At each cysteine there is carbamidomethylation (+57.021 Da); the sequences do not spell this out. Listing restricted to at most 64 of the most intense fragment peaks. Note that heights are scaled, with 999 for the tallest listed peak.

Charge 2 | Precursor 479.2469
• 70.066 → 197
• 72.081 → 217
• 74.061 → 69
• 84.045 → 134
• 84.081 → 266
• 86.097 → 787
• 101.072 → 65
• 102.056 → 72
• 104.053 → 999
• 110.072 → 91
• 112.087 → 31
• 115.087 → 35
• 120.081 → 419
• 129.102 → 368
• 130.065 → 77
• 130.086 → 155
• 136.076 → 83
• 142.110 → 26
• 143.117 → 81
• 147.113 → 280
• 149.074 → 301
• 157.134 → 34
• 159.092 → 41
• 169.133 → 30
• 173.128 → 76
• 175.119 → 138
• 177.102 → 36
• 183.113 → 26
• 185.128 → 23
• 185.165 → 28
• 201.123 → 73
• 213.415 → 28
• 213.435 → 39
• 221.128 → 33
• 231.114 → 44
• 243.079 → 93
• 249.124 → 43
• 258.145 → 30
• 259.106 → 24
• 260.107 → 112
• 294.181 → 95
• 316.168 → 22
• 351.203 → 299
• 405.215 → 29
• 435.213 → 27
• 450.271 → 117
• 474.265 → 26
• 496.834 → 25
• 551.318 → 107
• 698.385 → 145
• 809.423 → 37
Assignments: 72.081 (imm. V), 74.061 (imm. T), 84.045 (imm. Q-NH3), 84.081 (imm. K-NH3), 101.072 (imm. Q), 104.053 (imm. M), 120.081 (imm. F), 129.102 (y1-H2O), 130.086 (y1-NH3), 147.113 (y1), 173.128 (internal-TV-CO), 183.113 (internal-TV-H2O), 201.123 (internal-TV), 221.128 (internal-FT-CO), 231.114 (internal-FT-H2O), 243.079 (b2-NH3), 249.124 (internal-FT), 258.145 (internal-TVG), 260.107 (b2), 294.181 (y2), 351.203 (y3), 405.215 (y7-NH3²⁺), 450.271 (y4), 551.318 (y5), 698.385 (y6), 809.423 (y7-NH3)
Interpretation: MQFTVGFK
Estimated confidence: 99%
Competing matches: none
Mods: none
Elemental formula: C45H68N10O11S
Matched intensity: 65%
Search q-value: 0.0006
Protein: Uncharacterized protein (SAMN04488557_3810, A0A1I7NVP4)
Measured neutral mass: 956.479 Da
Residues whose order the peaks leave open: M1-Q2

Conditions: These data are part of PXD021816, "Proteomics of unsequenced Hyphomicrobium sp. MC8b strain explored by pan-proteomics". Sample species: Hyphomicrobium sp. MC8b. Digestion: trypsin. Acquisition was done on Q Exactive HF.